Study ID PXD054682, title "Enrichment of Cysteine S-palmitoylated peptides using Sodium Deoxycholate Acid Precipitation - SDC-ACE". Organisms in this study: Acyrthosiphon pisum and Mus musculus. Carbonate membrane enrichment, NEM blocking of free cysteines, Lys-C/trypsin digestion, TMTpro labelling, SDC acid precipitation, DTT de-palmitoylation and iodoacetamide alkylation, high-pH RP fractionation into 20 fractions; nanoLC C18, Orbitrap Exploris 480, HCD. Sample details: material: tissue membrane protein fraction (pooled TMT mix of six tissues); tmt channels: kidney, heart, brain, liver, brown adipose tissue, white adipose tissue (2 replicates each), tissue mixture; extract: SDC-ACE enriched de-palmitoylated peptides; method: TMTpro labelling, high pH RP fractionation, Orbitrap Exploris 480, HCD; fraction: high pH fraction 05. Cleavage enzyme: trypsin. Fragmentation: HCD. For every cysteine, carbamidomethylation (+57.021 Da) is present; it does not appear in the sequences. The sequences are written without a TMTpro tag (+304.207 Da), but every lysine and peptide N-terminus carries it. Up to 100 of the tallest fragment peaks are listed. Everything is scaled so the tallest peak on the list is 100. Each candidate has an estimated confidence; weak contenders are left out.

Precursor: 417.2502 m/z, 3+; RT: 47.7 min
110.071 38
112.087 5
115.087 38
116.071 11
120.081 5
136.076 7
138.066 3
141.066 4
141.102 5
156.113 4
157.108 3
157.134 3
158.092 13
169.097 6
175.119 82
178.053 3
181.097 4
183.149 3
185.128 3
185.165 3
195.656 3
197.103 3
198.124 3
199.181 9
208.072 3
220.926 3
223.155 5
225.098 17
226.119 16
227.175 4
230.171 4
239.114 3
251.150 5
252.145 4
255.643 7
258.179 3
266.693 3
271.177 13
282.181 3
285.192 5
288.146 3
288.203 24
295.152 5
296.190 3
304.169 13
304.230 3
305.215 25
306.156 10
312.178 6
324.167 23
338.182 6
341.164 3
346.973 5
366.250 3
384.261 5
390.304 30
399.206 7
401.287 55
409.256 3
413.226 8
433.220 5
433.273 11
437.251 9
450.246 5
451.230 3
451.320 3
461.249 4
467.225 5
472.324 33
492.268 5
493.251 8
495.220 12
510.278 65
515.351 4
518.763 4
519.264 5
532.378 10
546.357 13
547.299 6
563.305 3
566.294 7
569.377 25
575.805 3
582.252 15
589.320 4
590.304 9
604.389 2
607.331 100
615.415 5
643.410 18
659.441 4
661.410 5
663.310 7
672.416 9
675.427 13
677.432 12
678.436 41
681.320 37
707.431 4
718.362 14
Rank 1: LPQPPTHR (99%)
PTMs: only the fixed ones
Molecular formula: C50[13C]7H93N15[15N]2O14
Monoisotopic mass: 1248.7263 Da
Precursor error: +1.9 ppm
Intensity explained: 41%
From protein: Cytoplasmic dynein 1 heavy chain 1 (Dync1h1, Q9JHU4)
Protein positions: 3131-3138
Organism: Mus musculus
Measured neutral mass: 1248.729 Da
Annotation:
imm. H 110.07
imm. R-17 112.09
y1-18 157.11
y1-17 158.09
y1 175.12
y4^2 255.64
y2-17 295.15
y5^2 304.17
cleaved tag 305.22
y2 312.18
a1 390.30
y3 413.23
int(PPTH) 433.22
y4-18 492.27
y4-17 493.25
y4 510.28
b2 515.35
y5-18 589.32
y5-17 590.30
y5 607.33
a3 615.42
b3 643.41
y6-17 718.36